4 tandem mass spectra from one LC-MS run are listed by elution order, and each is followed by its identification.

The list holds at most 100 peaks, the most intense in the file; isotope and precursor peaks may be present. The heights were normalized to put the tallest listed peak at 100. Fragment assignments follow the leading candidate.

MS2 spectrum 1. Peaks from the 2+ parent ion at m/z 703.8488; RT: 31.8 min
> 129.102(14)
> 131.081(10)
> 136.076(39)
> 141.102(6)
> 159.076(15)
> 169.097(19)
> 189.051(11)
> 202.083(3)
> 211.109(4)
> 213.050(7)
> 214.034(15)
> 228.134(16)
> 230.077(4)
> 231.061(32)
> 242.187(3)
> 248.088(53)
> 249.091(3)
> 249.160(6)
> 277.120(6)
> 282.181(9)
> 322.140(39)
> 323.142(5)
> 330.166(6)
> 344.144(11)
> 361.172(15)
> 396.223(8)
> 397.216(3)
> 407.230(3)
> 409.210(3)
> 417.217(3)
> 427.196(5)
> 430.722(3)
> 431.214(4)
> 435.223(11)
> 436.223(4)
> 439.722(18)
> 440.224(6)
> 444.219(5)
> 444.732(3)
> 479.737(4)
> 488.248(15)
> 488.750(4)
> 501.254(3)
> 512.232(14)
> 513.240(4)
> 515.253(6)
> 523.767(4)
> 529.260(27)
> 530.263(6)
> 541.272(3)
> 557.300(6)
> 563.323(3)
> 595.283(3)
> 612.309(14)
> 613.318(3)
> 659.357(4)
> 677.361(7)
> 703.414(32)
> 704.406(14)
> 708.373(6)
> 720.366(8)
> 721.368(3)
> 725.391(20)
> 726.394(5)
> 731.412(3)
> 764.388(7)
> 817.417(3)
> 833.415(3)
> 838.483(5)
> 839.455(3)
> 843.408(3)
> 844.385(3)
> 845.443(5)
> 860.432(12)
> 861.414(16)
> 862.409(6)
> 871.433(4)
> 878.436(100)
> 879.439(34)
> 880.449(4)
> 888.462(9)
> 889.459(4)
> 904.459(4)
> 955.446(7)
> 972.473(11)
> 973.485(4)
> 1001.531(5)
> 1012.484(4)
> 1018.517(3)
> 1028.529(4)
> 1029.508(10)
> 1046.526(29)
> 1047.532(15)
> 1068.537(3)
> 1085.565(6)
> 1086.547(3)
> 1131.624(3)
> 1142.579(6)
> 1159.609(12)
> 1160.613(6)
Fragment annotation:
y2: 248.088
y3: 361.172
y5: 529.260
y8: 844.385
y9: 972.473
y10: 1085.565
b2: 159.076
b3: 322.140
b4: 435.223
b5: 563.323
b6: 677.361
b7: 764.388
b8: 878.436
b8^2: 439.722
b9^2: 488.248
b10: 1046.526
b10^2: 523.767
b11: 1159.609
y2-H2O: 230.077
y2-NH3: 231.061
y3-NH3: 344.144
y5-NH3: 512.232
y9-NH3: 955.446
y10-NH3: 1068.537
b4-H2O: 417.217
b6-H2O: 659.357
b8-H2O: 860.432
b8-NH3: 861.414
b8-NH3^2: 431.214
b9-NH3^2: 479.737
b10-NH3: 1029.508
b10-NH3^2: 515.253
b11-NH3: 1142.579
a2: 131.081
a4: 407.230
internal-PA-CO: 141.102
internal-PA: 169.097
internal-NS: 202.083
internal-LN: 228.134
internal-IK: 242.187
internal-PAL: 282.181
internal-NPAL: 396.223
internal-KNSN: 444.219
immonium Y: 136.076
y2 13C: 249.091
b3 13C: 323.142
b4 13C: 436.223
b8^2 13C: 440.224
b9^2 13C: 488.750
y5-NH3 13C: 513.240
y5 13C: 530.263
b8 13C: 879.439
b8 13C2: 880.449
b10 13C: 1047.532
b11 13C: 1160.613
Sequence: SAYIKNSNPALND, probability 99%
Chemical formula: C60H95N17O22
Precursor mass error: -0.5 ppm
Explained intensity: 72%
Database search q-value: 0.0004
Observed mass: 1405.683 Da
Order not fixed by the main ion series: S1-A2, N12-D13

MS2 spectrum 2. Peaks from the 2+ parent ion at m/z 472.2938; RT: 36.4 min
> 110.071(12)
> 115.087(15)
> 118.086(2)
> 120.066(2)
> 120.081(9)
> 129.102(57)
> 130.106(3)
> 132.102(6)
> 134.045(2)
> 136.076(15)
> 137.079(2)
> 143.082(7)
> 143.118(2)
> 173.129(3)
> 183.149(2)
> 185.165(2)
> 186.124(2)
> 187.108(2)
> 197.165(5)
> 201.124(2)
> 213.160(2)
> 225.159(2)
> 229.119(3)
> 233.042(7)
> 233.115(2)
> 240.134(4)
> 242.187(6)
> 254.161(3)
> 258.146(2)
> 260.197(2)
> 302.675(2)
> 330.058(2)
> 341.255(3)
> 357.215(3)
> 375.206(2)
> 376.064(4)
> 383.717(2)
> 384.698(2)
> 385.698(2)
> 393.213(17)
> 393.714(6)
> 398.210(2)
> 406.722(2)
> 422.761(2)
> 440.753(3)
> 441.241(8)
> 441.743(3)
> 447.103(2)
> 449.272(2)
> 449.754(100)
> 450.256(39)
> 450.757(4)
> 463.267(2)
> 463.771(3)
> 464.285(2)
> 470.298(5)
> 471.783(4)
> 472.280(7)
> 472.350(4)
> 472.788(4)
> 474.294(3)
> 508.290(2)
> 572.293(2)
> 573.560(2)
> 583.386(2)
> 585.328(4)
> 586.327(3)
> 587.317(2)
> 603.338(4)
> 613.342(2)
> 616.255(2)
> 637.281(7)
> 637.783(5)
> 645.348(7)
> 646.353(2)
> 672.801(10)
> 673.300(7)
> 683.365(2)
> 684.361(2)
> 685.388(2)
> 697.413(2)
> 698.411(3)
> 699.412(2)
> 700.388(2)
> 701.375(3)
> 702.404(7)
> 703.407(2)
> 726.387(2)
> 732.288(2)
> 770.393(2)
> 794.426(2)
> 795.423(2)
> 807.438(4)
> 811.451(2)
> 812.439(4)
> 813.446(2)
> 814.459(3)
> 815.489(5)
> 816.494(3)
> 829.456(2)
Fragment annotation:
y1: 118.086
y2: 233.115
y4: 474.294
y5: 603.338
y6: 702.404
y7: 815.489
b2: 242.187
b3: 341.255
b4: 470.298
y5-H2O: 585.328
b2-NH3: 225.159
y6 13C: 703.407
y7 13C: 816.494
Sequence: KLVEKLDV, probability 85%
Chemical formula: C43H78N10O13
Precursor mass error: -2.0 ppm
Explained intensity: 9%
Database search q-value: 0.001
Observed mass: 942.573 Da
Order not fixed by the main ion series: K5-L6

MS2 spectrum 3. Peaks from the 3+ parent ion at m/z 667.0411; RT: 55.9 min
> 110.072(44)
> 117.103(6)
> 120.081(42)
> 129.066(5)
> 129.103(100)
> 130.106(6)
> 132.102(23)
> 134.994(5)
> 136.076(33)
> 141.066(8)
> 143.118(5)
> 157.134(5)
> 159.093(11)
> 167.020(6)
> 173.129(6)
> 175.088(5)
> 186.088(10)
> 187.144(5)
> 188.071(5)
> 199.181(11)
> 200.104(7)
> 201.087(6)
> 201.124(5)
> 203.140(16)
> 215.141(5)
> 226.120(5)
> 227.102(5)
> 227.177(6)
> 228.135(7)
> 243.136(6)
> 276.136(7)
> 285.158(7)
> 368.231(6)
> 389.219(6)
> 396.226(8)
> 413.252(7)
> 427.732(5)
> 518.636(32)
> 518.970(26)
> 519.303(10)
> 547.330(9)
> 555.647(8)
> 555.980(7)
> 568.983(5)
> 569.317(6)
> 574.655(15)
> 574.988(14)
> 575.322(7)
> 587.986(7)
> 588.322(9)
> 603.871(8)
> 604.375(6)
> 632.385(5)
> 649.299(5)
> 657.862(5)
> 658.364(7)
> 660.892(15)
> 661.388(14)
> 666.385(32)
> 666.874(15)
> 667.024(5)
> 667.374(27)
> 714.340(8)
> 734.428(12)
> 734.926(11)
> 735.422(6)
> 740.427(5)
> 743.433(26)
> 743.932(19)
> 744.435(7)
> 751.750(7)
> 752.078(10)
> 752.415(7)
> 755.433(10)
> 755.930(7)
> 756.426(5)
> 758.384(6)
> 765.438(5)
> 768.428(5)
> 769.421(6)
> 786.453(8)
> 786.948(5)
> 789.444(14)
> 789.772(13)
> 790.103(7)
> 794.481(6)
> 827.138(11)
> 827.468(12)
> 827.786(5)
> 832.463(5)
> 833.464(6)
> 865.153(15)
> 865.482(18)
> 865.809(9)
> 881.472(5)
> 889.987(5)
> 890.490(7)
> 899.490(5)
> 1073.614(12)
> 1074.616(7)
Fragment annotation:
y1: 132.102
y2: 203.140
b4: 413.252
b10^2: 547.330
b11^2: 603.871
b12^2: 632.385
b13^2: 660.892
b14^2: 734.428
b2-NH3: 226.120
b4-NH3: 396.226
b16-NH3^2: 833.464
b18-H2O^2: 889.987
internal-GGA: 186.088
internal-LGG: 228.135
internal-NGI: 285.158
immonium F: 120.081
b11^2 13C: 604.375
b13^2 13C: 661.388
b14^2 13C: 734.926
b14^2 13C2: 735.422
b18-H2O^2 13C: 890.490
Sequence: KNGIPSNRIILGGFSQGGAL, probability 90%
Chemical formula: C88H147N27O26
Precursor mass error: +0.2 ppm
Explained intensity: 21%
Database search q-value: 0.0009
Observed mass: 1998.101 Da
Order not fixed by the main ion series: K1-I4, P5-I10, S15-G18

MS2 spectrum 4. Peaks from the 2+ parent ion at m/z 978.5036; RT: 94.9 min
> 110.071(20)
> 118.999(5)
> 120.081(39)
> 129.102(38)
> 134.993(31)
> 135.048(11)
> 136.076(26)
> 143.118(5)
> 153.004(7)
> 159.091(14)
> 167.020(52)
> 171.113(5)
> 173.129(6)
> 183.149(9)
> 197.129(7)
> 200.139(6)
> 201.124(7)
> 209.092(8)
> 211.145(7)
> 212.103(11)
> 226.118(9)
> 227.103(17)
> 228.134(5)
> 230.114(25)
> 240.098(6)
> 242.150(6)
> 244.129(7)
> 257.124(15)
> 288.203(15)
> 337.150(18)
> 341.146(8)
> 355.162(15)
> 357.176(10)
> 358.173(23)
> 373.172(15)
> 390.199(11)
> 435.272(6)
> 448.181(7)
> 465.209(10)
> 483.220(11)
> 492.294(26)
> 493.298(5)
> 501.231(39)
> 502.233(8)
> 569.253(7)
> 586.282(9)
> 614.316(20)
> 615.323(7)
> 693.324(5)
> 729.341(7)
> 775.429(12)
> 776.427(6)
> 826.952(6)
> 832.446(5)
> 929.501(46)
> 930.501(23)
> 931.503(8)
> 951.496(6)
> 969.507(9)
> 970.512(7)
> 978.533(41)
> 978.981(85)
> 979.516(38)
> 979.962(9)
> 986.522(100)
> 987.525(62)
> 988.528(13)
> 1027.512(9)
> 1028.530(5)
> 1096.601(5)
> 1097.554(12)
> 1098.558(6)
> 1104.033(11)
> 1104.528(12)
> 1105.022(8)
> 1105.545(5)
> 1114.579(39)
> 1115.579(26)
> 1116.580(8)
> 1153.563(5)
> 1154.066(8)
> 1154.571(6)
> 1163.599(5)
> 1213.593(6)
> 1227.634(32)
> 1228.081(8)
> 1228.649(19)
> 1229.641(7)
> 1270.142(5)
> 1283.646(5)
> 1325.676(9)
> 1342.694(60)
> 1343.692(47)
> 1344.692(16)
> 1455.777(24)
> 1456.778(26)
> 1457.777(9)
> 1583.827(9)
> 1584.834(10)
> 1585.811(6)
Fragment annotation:
y2: 288.203
y3: 435.272
y4: 492.294
y6: 775.429
y7: 832.446
y8: 929.501
y9: 986.522
y10: 1114.579
y12: 1342.694
y13: 1455.777
y14: 1583.827
b3: 373.172
b4: 501.231
b5: 614.316
b6: 729.341
b9: 1027.512
y10-NH3: 1097.554
y12-NH3: 1325.676
b2-H2O: 227.103
b3-H2O: 355.162
b4-H2O: 483.220
prec-H2O^2: 969.507
internal-GPG: 212.103
internal-TQ: 230.114
internal-QI: 242.150
internal-QQ: 257.124
internal-QID: 357.176
internal-TQQ: 358.173
immonium F: 120.081
immonium W: 159.091
y4 13C: 493.298
b4 13C: 502.233
b5 13C: 615.323
y6 13C: 776.427
y8 13C: 930.501
y8 13C2: 931.503
y9 13C: 987.525
y9 13C2: 988.528
y10-NH3 13C: 1098.558
y10 13C: 1115.579
y10 13C2: 1116.580
y12 13C: 1343.692
y12 13C2: 1344.692
y13 13C: 1456.778
y13 13C2: 1457.777
y14 13C: 1584.834
Sequence: (+42.01)-TTQQIDLQGPGPWGFRL, probability 99%
Chemical formula: C89H134N24O26
Precursor mass error: +1.3 ppm
Explained intensity: 57%
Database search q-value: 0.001
Observed mass: 1954.993 Da
Order not fixed by the main ion series: T1-Q3, P12-W13, R16-L17

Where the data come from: Species listed for the study: Escherichia coli and Homo sapiens. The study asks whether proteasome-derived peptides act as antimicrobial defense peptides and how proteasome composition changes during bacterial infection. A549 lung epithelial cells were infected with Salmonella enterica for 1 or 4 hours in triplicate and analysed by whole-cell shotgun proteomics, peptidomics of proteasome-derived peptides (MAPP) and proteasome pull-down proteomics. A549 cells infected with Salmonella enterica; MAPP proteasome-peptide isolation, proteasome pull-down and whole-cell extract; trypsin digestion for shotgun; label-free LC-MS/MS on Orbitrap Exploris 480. Recorded for this sample: strain: A549; material: cells. The analysis was done without digesting the sample with a protease. Measured on Orbitrap Exploris 480 (HCD).